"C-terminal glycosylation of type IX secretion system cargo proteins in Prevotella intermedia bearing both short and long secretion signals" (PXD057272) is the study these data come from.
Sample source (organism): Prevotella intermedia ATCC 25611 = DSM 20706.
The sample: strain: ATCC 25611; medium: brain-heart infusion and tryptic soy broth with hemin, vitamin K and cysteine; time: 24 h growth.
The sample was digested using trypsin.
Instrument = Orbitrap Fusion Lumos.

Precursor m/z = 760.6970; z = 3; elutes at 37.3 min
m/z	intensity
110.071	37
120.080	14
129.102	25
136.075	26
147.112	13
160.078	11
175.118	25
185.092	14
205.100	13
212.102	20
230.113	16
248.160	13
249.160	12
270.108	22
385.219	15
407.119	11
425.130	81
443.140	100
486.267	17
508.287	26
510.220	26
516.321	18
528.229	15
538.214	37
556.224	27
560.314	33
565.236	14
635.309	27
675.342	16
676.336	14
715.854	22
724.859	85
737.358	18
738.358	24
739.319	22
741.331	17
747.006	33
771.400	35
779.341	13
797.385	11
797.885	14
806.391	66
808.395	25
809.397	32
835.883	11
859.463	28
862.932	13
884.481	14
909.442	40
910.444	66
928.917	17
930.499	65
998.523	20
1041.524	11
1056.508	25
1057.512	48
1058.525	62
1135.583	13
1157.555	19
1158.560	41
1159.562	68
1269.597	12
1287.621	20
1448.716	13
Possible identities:
  [Glu->pyro-Glu]-EDDTIIYPSEHNIGEVTHTK: fair, 70%
Explained peaks:
110.071	37	H immonium
120.080	14	?
129.102	25	y1-H2O+
136.075	26	Y immonium
147.112	13	y1+
160.078	11	?
175.118	25	?
185.092	14	?
205.100	13	?
212.102	20	?
230.113	16	?
248.160	13	y2+
249.160	12	?
270.108	22	?
385.219	15	y3+
407.119	11	?
425.130	81	b4-H2O+
443.140	100	b4+
486.267	17	y4+
508.287	26	?
510.220	26	?
516.321	18	?
528.229	15	a5+
538.214	37	b5-H2O+
556.224	27	b5+
560.314	33	?
565.236	14	internal-PSEHN
635.309	27	?
675.342	16	?
676.336	14	y12++
715.854	22	y13-H2O++
724.859	85	y13++
737.358	18	?
738.358	24	?
739.319	22	?
741.331	17	?
747.006	33	?
771.400	35	y7+
779.341	13	?
797.385	11	y14-H2O++
797.885	14	y14-H2O++ M+1
806.391	66	y14++
808.395	25	?
809.397	32	?
835.883	11	?
859.463	28	?
862.932	13	y15++
884.481	14	y8+
909.442	40	?
910.444	66	?
928.917	17	?
930.499	65	?
998.523	20	y9+
1041.524	11	?
1056.508	25	?
1057.512	48	?
1058.525	62	?
1135.583	13	y10+
1157.555	19	?
1158.560	41	?
1159.562	68	?
1269.597	12	?
1287.621	20	?
1448.716	13	y13+